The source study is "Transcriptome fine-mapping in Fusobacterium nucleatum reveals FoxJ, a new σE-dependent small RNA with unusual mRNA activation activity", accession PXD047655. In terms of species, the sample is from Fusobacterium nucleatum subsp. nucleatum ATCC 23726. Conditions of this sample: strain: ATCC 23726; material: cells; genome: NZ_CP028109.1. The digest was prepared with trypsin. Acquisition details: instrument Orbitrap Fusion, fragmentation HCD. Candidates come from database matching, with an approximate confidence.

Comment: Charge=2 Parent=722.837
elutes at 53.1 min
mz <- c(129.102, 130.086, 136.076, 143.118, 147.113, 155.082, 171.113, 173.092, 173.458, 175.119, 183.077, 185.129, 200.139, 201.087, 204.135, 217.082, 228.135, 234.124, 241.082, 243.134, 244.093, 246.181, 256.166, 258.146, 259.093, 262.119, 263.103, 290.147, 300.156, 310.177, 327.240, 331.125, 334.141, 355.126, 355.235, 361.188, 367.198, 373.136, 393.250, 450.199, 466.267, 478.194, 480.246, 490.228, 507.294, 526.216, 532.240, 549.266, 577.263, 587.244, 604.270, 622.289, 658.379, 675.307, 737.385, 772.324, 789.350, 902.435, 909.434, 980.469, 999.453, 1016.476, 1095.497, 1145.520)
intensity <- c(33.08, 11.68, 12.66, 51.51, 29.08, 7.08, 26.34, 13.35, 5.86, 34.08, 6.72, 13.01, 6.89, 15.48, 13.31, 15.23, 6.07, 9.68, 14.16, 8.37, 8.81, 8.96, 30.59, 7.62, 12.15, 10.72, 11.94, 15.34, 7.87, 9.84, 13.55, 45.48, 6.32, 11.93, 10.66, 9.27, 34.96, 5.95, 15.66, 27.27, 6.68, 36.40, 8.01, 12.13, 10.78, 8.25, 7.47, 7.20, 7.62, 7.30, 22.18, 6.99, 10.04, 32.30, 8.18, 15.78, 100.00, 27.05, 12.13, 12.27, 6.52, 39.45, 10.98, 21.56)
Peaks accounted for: 143.118 (a2), 171.113 (b2), 175.119 (y1), 290.147 (y2), 300.156 (b3), 355.126 (int(EEN-H2O)), 373.136 (int(EEN)), 490.228 (y4), 526.216 (b5-NH3), 587.244 (y5-NH3), 604.270 (y5), 675.307 (y6), 772.324 (y7-NH3), 789.350 (y7), 902.435 (y8), 999.453 (y9-NH3), 1016.476 (y9), 1145.520 (y10)
Peptide matches:
- GLEENINANAEDR (99%)
Modifications: none; Chemical formula: C57H93N19O25; Theoretical neutral mass: 1443.6590 Da; Intensity explained: 41%; Bonds covered: 10 of 12